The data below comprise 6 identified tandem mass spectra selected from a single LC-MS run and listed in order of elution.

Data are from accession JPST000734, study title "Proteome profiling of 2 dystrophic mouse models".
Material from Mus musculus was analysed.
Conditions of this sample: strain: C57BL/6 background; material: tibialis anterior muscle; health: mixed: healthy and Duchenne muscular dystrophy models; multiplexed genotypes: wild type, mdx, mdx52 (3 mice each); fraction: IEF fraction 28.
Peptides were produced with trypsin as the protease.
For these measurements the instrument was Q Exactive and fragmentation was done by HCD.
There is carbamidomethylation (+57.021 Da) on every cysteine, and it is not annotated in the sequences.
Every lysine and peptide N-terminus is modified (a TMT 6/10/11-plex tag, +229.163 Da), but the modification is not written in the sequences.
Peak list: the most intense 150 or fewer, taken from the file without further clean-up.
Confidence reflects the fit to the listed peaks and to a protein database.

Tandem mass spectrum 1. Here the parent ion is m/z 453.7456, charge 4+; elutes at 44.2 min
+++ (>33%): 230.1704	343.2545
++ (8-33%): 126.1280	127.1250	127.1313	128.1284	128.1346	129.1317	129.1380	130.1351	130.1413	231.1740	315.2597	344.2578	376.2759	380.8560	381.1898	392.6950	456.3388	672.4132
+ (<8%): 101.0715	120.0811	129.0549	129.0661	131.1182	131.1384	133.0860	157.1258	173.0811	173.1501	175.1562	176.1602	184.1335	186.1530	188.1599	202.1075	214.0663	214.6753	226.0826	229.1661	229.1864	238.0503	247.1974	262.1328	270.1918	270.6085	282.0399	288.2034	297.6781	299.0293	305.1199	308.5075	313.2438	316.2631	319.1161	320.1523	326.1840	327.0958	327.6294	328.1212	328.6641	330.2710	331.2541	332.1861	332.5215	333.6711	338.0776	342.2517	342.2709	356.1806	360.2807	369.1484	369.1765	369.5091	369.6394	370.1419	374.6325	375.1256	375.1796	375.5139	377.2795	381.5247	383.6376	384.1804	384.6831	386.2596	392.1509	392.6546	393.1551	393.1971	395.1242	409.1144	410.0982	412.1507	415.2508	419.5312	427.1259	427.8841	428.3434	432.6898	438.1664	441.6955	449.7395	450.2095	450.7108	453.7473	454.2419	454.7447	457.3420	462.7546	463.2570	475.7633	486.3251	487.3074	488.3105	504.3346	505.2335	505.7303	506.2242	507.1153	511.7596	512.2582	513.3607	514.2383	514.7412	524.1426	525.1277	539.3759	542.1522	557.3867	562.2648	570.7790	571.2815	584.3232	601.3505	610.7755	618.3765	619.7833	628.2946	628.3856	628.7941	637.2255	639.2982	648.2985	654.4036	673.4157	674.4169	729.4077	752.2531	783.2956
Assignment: LITDLQDQNQK and a calcium ion in place of two protons (+37.947 Da), position not fixed by the fragments (good)
What each peak is:
101.0715 Q immonium
126.1280 reporter ion
127.1250 reporter ion
127.1313 reporter ion
128.1284 reporter ion
128.1346 reporter ion
129.1317 reporter ion
129.1380 reporter ion
130.1351 reporter ion
130.1413 reporter ion
131.1384 reporter ion
230.1704 cleaved tag
231.1740 cleaved tag M+1
315.2597 a1
316.2631 a1 M+1
343.2545 b1
344.2578 b1 M+1
376.2759 y1
377.2795 y1 M+1
395.1242 internal LQD(ca)
410.0982 internal QD(ca)Q
428.3434 a2
441.6955 y5-NH3 2+
450.2095 y5 2+
450.7108 y5 2+ M+1
453.7473 parent 4+
456.3388 b2
457.3420 b2 M+1
486.3251 y2-H2O
487.3074 y2-NH3
488.3105 y2-NH3 M+1
504.3346 y2
505.2335 y6-H2O 2+
505.7303 y6-NH3 2+
514.2383 y6 2+
514.7412 y6 2+ M+1
524.1426 internal QD(ca)QN
539.3759 b3-H2O
557.3867 b3
562.2648 y7-NH3 2+
570.7790 y7 2+
571.2815 y7 2+ M+1
601.3505 y3-NH3
618.3765 y3
619.7833 y8-NH3 2+
628.2946 y8 2+
628.7941 y8 2+ M+1
654.4036 b4-H2O
672.4132 b4
673.4157 b4 M+1
674.4169 b4 M+2
729.4077 y4-NH3

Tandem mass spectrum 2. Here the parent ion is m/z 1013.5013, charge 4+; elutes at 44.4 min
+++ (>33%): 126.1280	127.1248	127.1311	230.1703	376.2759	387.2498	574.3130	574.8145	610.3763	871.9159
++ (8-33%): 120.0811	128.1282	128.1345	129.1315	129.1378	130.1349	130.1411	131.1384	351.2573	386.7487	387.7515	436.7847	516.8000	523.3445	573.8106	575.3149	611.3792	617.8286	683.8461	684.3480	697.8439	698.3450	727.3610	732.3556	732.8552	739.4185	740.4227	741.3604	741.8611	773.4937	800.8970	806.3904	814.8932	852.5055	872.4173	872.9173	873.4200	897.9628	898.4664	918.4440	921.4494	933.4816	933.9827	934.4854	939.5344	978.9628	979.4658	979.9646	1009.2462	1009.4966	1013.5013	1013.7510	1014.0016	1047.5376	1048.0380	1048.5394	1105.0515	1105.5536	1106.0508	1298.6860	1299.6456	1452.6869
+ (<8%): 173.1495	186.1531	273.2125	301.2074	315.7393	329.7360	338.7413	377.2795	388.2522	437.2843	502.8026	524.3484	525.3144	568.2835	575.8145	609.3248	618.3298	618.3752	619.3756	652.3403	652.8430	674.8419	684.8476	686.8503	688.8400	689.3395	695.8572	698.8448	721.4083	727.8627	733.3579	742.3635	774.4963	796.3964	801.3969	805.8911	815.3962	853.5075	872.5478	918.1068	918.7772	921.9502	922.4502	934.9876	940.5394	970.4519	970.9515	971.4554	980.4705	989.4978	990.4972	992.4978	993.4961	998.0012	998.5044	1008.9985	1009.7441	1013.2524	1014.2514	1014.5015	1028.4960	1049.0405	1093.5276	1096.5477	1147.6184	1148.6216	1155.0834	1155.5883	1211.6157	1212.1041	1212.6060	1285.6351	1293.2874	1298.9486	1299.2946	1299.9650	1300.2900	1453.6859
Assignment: AKDVCDSCSFNVDVEAPRQDSSGQSLESFK via the M+1 peak (firm)
Matched intensity: 85%; Bonds covered: 23 of 29
What each peak is:
120.0811 F immonium
126.1280 reporter ion
127.1248 reporter ion
127.1311 reporter ion
128.1282 reporter ion
128.1345 reporter ion
129.1315 reporter ion
129.1378 reporter ion
130.1349 reporter ion
130.1411 reporter ion
131.1384 reporter ion
230.1703 cleaved tag
273.2125 a1
301.2074 b1
329.7360 b2 2+
376.2759 y1
377.2795 y1 M+1
387.2498 b3 2+
387.7515 b3 2+ M+1
388.2522 b3 2+ M+2
436.7847 b4 2+
437.2843 b4 2+ M+1
516.8000 b5 2+
523.3445 y2
524.3484 y2 M+1
574.3130 b6 2+
574.8145 b6 2+ M+1
575.3149 b6 2+ M+2
575.8145 b6 2+ M+3
610.3763 y3
611.3792 y3 M+1
617.8286 b7 2+
618.3298 b7 2+ M+1
688.8400 b8-H2O 2+
689.3395 b8-H2O 2+ M+1
697.8439 b8 2+
698.3450 b8 2+ M+1
698.8448 b8 2+ M+2
721.4083 y4-H2O
732.3556 b9-H2O 2+
732.8552 b9-H2O 2+ M+1
733.3579 b9-H2O 2+ M+2
739.4185 y4
740.4227 y4 M+1
741.3604 b9 2+
741.8611 b9 2+ M+1
742.3635 b9 2+ M+2
773.4937 b3
774.4963 b3 M+1
805.8911 b10-H2O 2+
806.3904 b10-H2O 2+ M+1
814.8932 b10 2+
815.3962 b10 2+ M+1
852.5055 y5
853.5075 y5 M+1
871.9159 b11 2+
872.4173 b11 2+ M+1
872.9173 b11 2+ M+2
873.4200 b11 2+ M+3
897.9628 y14 2+
898.4664 y14 2+ M+1
918.1068 b20 3+
918.4440 b20 3+ M+1
918.7772 b20 3+ M+2
921.4494 b12 2+
921.9502 b12 2+ M+1
922.4502 b12 2+ M+2
933.4816 y15 2+
933.9827 y15 2+ M+1
934.4854 y15 2+ M+2
934.9876 y15 2+ M+3
939.5344 y6
940.5394 y6 M+1
970.4519 b13-NH3 2+
970.9515 b13-NH3 2+ M+1
971.4554 b13-NH3 2+ M+2
978.9628 b13 2+
979.4658 b13 2+ M+1
979.9646 b13 2+ M+2
980.4705 b13 2+ M+3
989.4978 y16-NH3 2+
998.0012 y16 2+
998.5044 y16 2+ M+1
1008.9985 parent-NH3 4+
1009.2462 parent-NH3 4+ M+1
1009.4966 parent-NH3 4+ M+2
1009.7441 parent-NH3 4+ M+3
1013.2524 parent 4+
1013.5013 parent 4+ M+1
1013.7510 parent 4+ M+2
1014.0016 parent 4+ M+3
1028.4960 b14 2+
1047.5376 y17 2+
1048.0380 y17 2+ M+1
1048.5394 y17 2+ M+2
1049.0405 y17 2+ M+3
1105.0515 y18 2+
1105.5536 y18 2+ M+1
1106.0508 y18 2+ M+2
1147.6184 b6
1148.6216 b6 M+1
1211.6157 y20 2+
1298.6860 y10

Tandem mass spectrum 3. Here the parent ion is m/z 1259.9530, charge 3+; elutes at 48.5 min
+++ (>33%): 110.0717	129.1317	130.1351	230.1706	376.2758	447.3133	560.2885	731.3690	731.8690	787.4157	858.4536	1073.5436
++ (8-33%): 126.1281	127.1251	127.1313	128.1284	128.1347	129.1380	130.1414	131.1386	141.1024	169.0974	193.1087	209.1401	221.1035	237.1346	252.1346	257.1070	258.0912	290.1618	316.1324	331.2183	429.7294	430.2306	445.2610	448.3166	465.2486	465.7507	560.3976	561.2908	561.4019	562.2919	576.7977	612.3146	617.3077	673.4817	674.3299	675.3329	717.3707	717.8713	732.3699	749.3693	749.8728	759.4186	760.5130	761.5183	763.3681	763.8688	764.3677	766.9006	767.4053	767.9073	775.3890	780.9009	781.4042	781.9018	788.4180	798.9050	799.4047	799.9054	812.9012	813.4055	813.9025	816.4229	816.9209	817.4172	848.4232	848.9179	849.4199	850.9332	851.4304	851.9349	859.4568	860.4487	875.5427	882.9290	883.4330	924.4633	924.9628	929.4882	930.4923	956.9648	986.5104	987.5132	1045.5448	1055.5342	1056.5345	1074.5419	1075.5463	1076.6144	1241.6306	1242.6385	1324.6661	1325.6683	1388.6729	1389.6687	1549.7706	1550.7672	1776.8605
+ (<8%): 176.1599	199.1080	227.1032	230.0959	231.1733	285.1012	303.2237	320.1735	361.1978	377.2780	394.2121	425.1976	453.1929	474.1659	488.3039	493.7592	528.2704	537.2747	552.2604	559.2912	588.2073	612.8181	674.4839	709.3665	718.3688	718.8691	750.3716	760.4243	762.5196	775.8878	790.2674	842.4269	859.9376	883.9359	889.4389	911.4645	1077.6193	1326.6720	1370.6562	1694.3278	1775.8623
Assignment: TNDGGLAAGSPAM(ox)HVASFAPEPCTDNSDSLIAK via the M+2 peak (firm)
Matched intensity: 73%; Bonds covered: 24 of 32
What each peak is:
110.0717 H immonium
126.1281 reporter ion
127.1251 reporter ion
127.1313 reporter ion
128.1284 reporter ion
128.1347 reporter ion
129.1317 reporter ion
129.1380 reporter ion
130.1351 reporter ion
130.1414 reporter ion
131.1386 reporter ion
141.1024 internal PA-CO
169.0974 internal PA
199.1080 internal PE-CO
209.1401 internal HV-CO
227.1032 internal PE
230.0959 internal PC-CO
230.1706 cleaved tag
231.1733 cleaved tag M+1
237.1346 internal HV
257.1070 internal M(ox)H-CO
258.0912 internal PC
285.1012 internal M(ox)H
303.2237 a1
316.1324 internal PAM(ox)
331.2183 b1
376.2758 y1
377.2780 y1 M+1
445.2610 b2
447.3133 y2
448.3166 y2 M+1
453.1929 internal PAM(ox)H
474.1659 internal PCTD
552.2604 internal PAM(ox)HV
560.2885 b3
560.3976 y3
561.2908 b3 M+1
561.4019 y3 M+1
562.2919 b3 M+2
588.2073 internal PCTDN
617.3077 b4
673.4817 y4
674.3299 b5
674.4839 y4 M+1
675.3329 b5 M+1
759.4186 a6
760.4243 a6 M+1
760.5130 y5
761.5183 y5 M+1
762.5196 y5 M+2
763.3681 b14 2+
763.8688 b14 2+ M+1
764.3677 b14 2+ M+2
775.3890 y12 2+
775.8878 y12 2+ M+1
787.4157 b6
788.4180 b6 M+1
812.9012 b15 2+
813.4055 b15 2+ M+1
813.9025 b15 2+ M+2
848.4232 b16 2+
848.9179 b16 2+ M+1
849.4199 b16 2+ M+2
858.4536 b7
859.4568 b7 M+1
875.5427 y6
882.9290 b17-H2O 2+
883.4330 b17-H2O 2+ M+1
883.9359 b17-H2O 2+ M+2
929.4882 b8
930.4923 b8 M+1
956.9648 b18-NH3 2+
986.5104 b9
987.5132 b9 M+1
1045.5448 a10
1055.5342 b10-H2O
1056.5345 b10-H2O M+1
1073.5436 b10
1074.5419 b10 M+1
1075.5463 b10 M+2
1076.6144 y8
1077.6193 y8 M+1
1241.6306 b12
1242.6385 b12 M+1
1324.6661 b13-CH4SO
1325.6683 b13-CH4SO M+1
1326.6720 b13-CH4SO M+2
1370.6562 b13-H2O
1388.6729 b13
1389.6687 b13 M+1
1549.7706 y12
1550.7672 y12 M+1
1775.8623 y14
1776.8605 y14 M+1

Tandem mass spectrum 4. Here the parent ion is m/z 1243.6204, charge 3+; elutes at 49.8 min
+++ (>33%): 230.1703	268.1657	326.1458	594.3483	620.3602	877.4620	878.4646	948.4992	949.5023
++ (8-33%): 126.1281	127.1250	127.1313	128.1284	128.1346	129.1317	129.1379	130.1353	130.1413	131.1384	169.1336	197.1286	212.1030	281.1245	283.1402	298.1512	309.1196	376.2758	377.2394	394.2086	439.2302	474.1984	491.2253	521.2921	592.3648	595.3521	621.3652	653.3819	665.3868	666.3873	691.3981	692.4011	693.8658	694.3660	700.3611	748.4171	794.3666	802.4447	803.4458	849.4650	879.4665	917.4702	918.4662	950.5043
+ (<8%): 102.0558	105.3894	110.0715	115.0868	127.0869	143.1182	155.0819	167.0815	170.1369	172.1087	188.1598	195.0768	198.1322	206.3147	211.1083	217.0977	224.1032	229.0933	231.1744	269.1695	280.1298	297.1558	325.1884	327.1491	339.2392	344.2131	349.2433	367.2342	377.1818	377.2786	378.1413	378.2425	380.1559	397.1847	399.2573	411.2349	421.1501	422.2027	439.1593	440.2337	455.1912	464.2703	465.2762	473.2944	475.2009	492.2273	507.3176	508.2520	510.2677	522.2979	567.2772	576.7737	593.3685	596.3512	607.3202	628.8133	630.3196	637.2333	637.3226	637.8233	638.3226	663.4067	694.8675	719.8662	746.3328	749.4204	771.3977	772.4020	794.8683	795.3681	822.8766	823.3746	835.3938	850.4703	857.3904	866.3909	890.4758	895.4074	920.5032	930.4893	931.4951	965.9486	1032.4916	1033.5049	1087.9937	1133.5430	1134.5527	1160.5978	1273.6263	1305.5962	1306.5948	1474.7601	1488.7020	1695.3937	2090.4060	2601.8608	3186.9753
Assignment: FSGVAGEAPNNLSVPVAVGSGPGQGDTDN(deam)HASMK via the M+2 peak (good)
Matched intensity: 81%; Bonds covered: 21 of 33
What each peak is:
102.0558 E immonium
110.0715 H immonium
126.1281 reporter ion
127.0869 internal GP-CO
127.1250 reporter ion
127.1313 reporter ion
128.1284 reporter ion
128.1346 reporter ion
129.1317 reporter ion
129.1379 reporter ion
130.1353 reporter ion
130.1413 reporter ion
131.1384 reporter ion
155.0819 internal GP
169.1336 internal VP-CO
170.1369 internal VP-CO M+1
197.1286 internal VP
198.1322 internal VP M+1
212.1030 internal PN
229.0933 internal NN
230.1703 cleaved tag
231.1744 cleaved tag M+1
268.1657 internal PVA
269.1695 internal PVA M+1
283.1402 internal APN
326.1458 internal PNN
327.1491 internal PNN M+1
349.2433 a1
367.2342 internal VPVA
376.2758 y1
377.2394 b1
377.2786 y1 M+1
378.2425 b1 M+1
397.1847 internal APNN
439.1593 internal DN(deam)HA
439.2302 internal PNNL
440.2337 internal PNNL M+1
455.1912 internal PGQGD
464.2703 b2
465.2762 b2 M+1
507.3176 y2
521.2921 b3
522.2979 b3 M+1
567.2772 y8 2+
592.3648 a4
593.3685 a4 M+1
594.3483 y3
595.3521 y3 M+1
596.3512 y3 M+2
620.3602 b4
621.3652 b4 M+1
663.4067 a5
665.3868 y4
666.3873 y4 M+1
691.3981 b5
692.4011 b5 M+1
748.4171 b6
749.4204 b6 M+1
794.3666 y13 2+
794.8683 y13 2+ M+1
795.3681 y13 2+ M+2
802.4447 y5
803.4458 y5 M+1
822.8766 y14 2+
823.3746 y14 2+ M+1
849.4650 a7
850.4703 a7 M+1
857.3904 y15-H2O 2+
866.3909 y15 2+
877.4620 b7
878.4646 b7 M+1
879.4665 b7 M+2
917.4702 y6
918.4662 y6 M+1
920.5032 a8
930.4893 b8-H2O
931.4951 b8-H2O M+1
948.4992 b8
949.5023 b8 M+1
950.5043 b8 M+2
1032.4916 y7
1133.5430 y8
1134.5527 y8 M+1
1273.6263 b11
1305.5962 y10
1306.5948 y10 M+1

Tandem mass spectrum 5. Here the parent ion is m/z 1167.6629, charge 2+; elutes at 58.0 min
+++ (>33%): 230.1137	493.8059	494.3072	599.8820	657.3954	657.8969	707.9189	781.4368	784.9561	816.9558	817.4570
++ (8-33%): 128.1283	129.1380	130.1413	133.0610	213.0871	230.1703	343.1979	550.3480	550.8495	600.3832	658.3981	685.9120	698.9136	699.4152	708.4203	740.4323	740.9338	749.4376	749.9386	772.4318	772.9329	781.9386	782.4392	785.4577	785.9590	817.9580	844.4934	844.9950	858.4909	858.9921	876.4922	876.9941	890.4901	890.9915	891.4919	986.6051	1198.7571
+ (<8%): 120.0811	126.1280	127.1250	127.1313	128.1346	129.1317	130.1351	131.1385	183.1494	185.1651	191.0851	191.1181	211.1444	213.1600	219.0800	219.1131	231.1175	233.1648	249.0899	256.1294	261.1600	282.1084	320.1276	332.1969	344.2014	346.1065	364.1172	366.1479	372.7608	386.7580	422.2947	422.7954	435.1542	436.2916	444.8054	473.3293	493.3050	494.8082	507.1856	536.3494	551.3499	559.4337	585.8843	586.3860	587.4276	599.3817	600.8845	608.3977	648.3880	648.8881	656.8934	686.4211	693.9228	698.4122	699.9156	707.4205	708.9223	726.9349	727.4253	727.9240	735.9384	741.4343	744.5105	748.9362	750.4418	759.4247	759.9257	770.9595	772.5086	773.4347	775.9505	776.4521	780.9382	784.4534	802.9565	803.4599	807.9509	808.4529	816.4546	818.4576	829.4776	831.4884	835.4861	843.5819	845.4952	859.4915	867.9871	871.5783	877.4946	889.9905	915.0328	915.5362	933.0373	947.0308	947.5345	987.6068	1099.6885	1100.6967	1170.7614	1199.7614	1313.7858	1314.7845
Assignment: KGQVDLVDTM(ox)AFLVIPN (firm)
Matched intensity: 60%; Bonds covered: 15 of 16
What each peak is:
120.0811 F immonium
126.1280 reporter ion
127.1250 reporter ion
127.1313 reporter ion
128.1283 reporter ion
128.1346 reporter ion
129.1317 reporter ion
129.1380 reporter ion
130.1351 reporter ion
130.1413 reporter ion
131.1385 reporter ion
133.0610 y1
183.1494 internal IP-CO
185.1651 internal LV-CO
191.0851 internal M(ox)A-CO
191.1181 internal AF-CO
211.1444 internal IP
213.0871 y2-NH3
213.1600 internal LV
219.0800 internal M(ox)A
219.1131 internal AF
230.1137 y2
230.1703 cleaved tag
231.1175 y2 M+1
233.1648 internal FL-CO
249.0899 internal TM(ox)
261.1600 internal FL
320.1276 internal TM(ox)A
332.1969 internal AFL
343.1979 y3
344.2014 y3 M+1
346.1065 internal DTM(ox)-H2O
364.1172 internal DTM(ox)
366.1479 internal M(ox)AF
435.1542 internal DTM(ox)A
559.4337 a1
587.4276 b1
648.3880 b8-H2O 2+
648.8881 b8-NH3 2+
657.3954 b8 2+
657.8969 b8 2+ M+1
658.3981 b8 2+ M+2
698.9136 b9-H2O 2+
699.4152 b9-H2O 2+ M+1
699.9156 b9-H2O 2+ M+2
707.9189 b9 2+
708.4203 b9 2+ M+1
708.9223 b9 2+ M+2
744.5105 a3
772.4318 b10-H2O 2+
772.5086 b3
772.9329 b10-H2O 2+ M+1
773.4347 b10-H2O 2+ M+2
781.4368 b10 2+
781.9386 b10 2+ M+1
782.4392 b10 2+ M+2
807.9509 b11-H2O 2+
808.4529 b11-H2O 2+ M+1
816.9558 b11 2+
817.4570 b11 2+ M+1
817.9580 b11 2+ M+2
818.4576 b11 2+ M+3
843.5819 a4
871.5783 b4
890.4901 b12 2+
890.9915 b12 2+ M+1
891.4919 b12 2+ M+2
947.0308 b13 2+
947.5345 b13 2+ M+1
986.6051 b5
987.6068 b5 M+1
1099.6885 b6
1100.6967 b6 M+1
1170.7614 a7
1198.7571 b7
1199.7614 b7 M+1
1313.7858 b8
1314.7845 b8 M+1

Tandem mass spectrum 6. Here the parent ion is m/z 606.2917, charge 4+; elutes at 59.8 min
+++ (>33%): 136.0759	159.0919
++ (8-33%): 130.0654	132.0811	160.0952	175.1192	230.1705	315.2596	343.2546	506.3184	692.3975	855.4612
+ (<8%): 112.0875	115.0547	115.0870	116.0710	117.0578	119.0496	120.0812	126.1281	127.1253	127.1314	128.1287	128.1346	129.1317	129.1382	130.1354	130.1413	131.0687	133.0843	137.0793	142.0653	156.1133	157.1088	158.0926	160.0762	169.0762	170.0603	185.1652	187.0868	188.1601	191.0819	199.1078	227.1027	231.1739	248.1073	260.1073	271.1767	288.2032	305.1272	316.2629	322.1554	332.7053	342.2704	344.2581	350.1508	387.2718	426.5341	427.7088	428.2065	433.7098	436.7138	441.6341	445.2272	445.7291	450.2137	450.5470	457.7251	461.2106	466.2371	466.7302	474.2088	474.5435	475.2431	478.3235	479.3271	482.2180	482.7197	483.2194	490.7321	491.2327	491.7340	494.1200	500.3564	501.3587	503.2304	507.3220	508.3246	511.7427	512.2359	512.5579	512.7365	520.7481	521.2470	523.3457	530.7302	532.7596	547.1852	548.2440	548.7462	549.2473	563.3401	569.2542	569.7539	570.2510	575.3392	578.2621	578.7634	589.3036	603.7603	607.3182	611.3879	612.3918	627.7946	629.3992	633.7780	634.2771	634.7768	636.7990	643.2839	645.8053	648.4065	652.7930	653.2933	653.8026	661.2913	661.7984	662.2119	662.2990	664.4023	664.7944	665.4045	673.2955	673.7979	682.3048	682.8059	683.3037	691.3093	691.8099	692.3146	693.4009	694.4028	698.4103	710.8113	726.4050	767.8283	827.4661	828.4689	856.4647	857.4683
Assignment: IYWYWPEDNVCELVIR, carrying a calcium ion in place of two protons (+37.947 Da) at an undetermined site (good)
What each peak is:
112.0875 R-NH3 immonium
126.1281 reporter ion
127.1253 reporter ion
127.1314 reporter ion
128.1287 reporter ion
128.1346 reporter ion
129.1317 reporter ion
129.1382 reporter ion
130.1354 reporter ion
130.1413 reporter ion
136.0759 Y immonium
137.0793 Y immonium M+1
157.1088 y1-H2O
158.0926 y1-NH3
159.0919 W immonium
160.0952 W immonium M+1
175.1192 y1
199.1078 internal PE-CO
227.1027 internal PE
230.1705 cleaved tag
231.1739 cleaved tag M+1
260.1073 internal VC
271.1767 y2-NH3
288.2032 y2
315.2596 a1
316.2629 a1 M+1
322.1554 internal YW-CO
343.2546 b1
344.2581 b1 M+1
350.1508 internal YW
387.2718 y3
478.3235 a2
479.3271 a2 M+1
494.1200 internal PED(ca)N
500.3564 y4
501.3587 y4 M+1
506.3184 b2
507.3220 b2 M+1
508.3246 b2 M+2
569.2542 y9-H2O 2+
569.7539 y9-NH3 2+
570.2510 y9-NH3 2+ M+1
578.2621 y9 2+
578.7634 y9 2+ M+1
611.3879 y5-H2O
612.3918 y5-H2O M+1
629.3992 y5
633.7780 y10-H2O 2+
634.2771 y10-H2O 2+ M+1
634.7768 y10-H2O 2+ M+2
664.4023 a3
665.4045 a3 M+1
682.3048 y11-H2O 2+
682.8059 y11-H2O 2+ M+1
683.3037 y11-H2O 2+ M+2
691.3093 y11 2+
691.8099 y11 2+ M+1
692.3146 y11 2+ M+2
692.3975 b3
693.4009 b3 M+1
694.4028 b3 M+2
827.4661 a4
828.4689 a4 M+1
855.4612 b4
856.4647 b4 M+1
857.4683 b4 M+2